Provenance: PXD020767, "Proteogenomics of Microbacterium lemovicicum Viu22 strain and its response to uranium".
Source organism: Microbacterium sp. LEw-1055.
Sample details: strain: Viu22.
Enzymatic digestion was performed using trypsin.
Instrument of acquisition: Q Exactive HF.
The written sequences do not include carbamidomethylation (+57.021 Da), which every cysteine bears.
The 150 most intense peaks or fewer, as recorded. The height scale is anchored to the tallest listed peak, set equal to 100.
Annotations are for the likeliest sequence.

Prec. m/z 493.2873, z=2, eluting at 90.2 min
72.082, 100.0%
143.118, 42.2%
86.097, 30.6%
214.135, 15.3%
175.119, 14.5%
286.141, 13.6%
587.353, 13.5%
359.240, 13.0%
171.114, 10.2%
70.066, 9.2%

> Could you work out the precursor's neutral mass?
Neutral mass: 984.560 Da; formula: (m/z − 1.00728) × 2.

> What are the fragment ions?
72.082: immonium V, 143.118: a2, 86.097: immonium L/I, 175.119: y1, 286.141: b3, 587.353: y5, 359.240: y3, 171.114: b2

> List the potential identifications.
VADILDALR
Confidence in the match: confident, 99%

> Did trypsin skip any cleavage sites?
No missed cleavages.

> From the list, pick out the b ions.
b2 and b3.

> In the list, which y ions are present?
y1, y3 and y5.

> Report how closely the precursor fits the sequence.
The computed m/z is 493.2875; the error is therefore -0.4 ppm.